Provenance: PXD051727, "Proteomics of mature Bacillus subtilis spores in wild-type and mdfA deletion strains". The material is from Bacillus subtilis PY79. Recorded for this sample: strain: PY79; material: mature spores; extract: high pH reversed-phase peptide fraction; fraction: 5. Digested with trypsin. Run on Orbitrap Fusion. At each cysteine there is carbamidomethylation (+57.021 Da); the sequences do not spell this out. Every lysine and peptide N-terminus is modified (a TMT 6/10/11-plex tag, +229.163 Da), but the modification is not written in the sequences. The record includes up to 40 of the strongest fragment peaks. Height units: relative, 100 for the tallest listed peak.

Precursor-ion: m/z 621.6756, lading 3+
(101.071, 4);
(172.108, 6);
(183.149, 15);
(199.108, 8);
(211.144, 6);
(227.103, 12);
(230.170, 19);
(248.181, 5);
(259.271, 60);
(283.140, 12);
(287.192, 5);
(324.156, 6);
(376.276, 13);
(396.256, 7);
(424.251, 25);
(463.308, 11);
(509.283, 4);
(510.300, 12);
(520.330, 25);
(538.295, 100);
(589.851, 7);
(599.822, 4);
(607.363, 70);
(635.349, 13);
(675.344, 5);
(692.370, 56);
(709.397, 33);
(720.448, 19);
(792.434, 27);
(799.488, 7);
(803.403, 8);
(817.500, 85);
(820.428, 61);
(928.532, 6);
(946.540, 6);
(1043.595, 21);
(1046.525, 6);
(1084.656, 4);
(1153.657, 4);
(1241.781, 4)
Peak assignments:
376.28,y1
463.31,y2
520.33,y3
607.36,y4
720.45,y5
817.50,y6
946.54,y7
1043.60,y8
287.19,b1
424.25,b2
538.30,b3
635.35,b4
692.37,b5
820.43,b6
1046.53,b8
799.49,y6-H2O
928.53,y7-H2O
675.34,b5-NH3
803.40,b6-NH3
396.26,a2
510.30,a3
792.43,a6
183.15,PL-CO internal
199.11,PE-CO internal
211.14,PL internal
227.10,PE internal
283.14,PGQ internal
324.16,PEP internal
101.07,Q immonium
230.17,intact tag
Peptide: GHNPGQPEPLSGSK
How sure: firm, 99%
PTMs: only the fixed ones; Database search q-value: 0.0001; Residues whose order the peaks leave open: none